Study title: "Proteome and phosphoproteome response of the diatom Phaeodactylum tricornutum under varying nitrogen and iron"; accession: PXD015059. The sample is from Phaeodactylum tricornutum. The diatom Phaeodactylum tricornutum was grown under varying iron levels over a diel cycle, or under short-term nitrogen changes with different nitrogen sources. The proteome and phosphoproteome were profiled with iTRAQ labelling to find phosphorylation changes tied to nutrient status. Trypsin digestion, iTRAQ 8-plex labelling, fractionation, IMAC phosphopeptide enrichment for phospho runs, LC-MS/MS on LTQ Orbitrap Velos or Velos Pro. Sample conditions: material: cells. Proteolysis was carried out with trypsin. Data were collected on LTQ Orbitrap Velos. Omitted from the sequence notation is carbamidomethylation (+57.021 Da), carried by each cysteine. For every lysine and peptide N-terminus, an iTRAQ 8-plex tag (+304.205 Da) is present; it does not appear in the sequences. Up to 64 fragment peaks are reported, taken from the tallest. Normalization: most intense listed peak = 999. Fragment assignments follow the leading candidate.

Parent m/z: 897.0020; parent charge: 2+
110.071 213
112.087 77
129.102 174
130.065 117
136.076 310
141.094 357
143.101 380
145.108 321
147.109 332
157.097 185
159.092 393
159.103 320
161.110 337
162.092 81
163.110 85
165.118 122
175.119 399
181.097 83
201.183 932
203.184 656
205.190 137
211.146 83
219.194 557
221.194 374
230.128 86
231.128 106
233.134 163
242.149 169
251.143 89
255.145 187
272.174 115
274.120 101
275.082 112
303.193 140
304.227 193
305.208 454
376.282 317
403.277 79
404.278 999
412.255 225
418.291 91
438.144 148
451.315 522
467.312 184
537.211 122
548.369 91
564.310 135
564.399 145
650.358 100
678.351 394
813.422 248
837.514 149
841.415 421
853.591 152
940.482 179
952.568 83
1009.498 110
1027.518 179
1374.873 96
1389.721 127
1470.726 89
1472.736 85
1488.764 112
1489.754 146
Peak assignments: y1 +K = 451.315; y2 +I = 564.399; y5 +VSW(+15.99) = 952.568; y8 +CNY = 1389.721; b1 +V = 404.278; b2 +C = 564.310; b3 +N = 678.351; b4 +Y = 841.415; b5 +V = 940.482; b6 +S = 1027.518; b6-H2O = 1009.498; a1 = 376.282; a3 = 650.358; a4 = 813.422; CNY internal = 438.144; CNYV internal = 537.211; immonium Y = 136.076; immonium W = 159.092
Candidate: VCNYVSW(+15.99)IK
Probability correct: 0.90
PTMs: oxidation on W7
Formula: C68[13C]14H129N19[15N]2O21S
Theoretical neutral mass: 1791.9803 Da
Intensity explained: 34%
Protein: Serine protease 1 (PRSS1, P00760)
Species: Bos taurus
Precursor neutral mass: 1791.989 Da
Residues the ladder does not order: none